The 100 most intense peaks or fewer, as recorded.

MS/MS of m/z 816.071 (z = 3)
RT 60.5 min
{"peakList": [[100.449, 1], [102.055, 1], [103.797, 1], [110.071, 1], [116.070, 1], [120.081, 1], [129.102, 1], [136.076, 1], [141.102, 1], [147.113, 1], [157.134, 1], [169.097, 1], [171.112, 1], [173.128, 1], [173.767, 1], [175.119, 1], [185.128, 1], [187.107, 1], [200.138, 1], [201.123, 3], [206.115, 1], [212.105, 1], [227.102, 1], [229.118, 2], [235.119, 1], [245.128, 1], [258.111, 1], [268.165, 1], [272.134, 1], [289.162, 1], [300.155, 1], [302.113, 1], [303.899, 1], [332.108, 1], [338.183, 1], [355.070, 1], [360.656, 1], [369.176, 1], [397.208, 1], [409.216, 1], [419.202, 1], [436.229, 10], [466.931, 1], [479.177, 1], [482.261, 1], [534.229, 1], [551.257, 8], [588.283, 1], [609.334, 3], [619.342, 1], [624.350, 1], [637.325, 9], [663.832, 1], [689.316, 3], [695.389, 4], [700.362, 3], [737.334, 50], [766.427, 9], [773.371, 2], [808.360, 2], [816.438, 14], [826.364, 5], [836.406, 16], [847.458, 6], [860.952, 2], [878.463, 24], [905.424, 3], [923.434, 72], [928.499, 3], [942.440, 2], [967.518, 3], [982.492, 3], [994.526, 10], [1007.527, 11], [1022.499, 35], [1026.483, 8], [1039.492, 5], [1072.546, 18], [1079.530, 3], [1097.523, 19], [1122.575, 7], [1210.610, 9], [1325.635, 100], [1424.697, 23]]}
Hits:
1) DLASIHPLFTDDVVSVWDFNR, secure, 99%
Chemical formula: C112H164N28O34
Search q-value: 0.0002
Protein match: argininosuccinate lyase (PPAR00522_LOCUS21119, A0A7S0VKC7)
Position in protein: 451-471
Residues the ladder does not order: D1-L2, S4-H6, P7-L8, T10-D11
Labelled peaks:
- immonium H, 110.071
- immonium F, 120.081
- internal LA-CO, 157.134
- internal VS-H2O, 169.097
- y1, 175.119
- internal LA, 185.128
- internal VS, 187.107
- a2, 201.123
- b2, 229.118
- internal HP, 235.119
- y2-NH3, 272.134
- y2, 289.162
- b3, 300.155
- internal WD, 302.113
- internal TDD, 332.108
- internal SIH, 338.183
- y5-NH3(2+), 360.656
- y5(2+), 369.176
- internal ASIH, 409.216
- y3-NH3, 419.202
- y3, 436.229
- internal FTDD, 479.177
- b5-H2O, 482.261
- y4-NH3, 534.229
- y4, 551.257
- a6, 609.334
- b6, 637.325
- internal PLFTDD, 689.316
- y5, 737.334
- y6, 836.406
- b8, 847.458
- y7-H2O, 905.424
- y7, 923.434
- b9, 994.526
- y8, 1022.499
- b19(2+), 1079.530
- b11, 1210.610
- b12, 1325.635
- b13, 1424.697

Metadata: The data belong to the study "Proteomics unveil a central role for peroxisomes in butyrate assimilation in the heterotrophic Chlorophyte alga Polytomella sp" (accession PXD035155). The sample under study is from Polytomella sp. SAG 198.80. Sample details: strain: SAG 198.80; material: cells; medium: HAP medium with acetate (1 gC/L); time: exponential growth phase. The sample was digested using trypsin. Instrument: Q Exactive HF.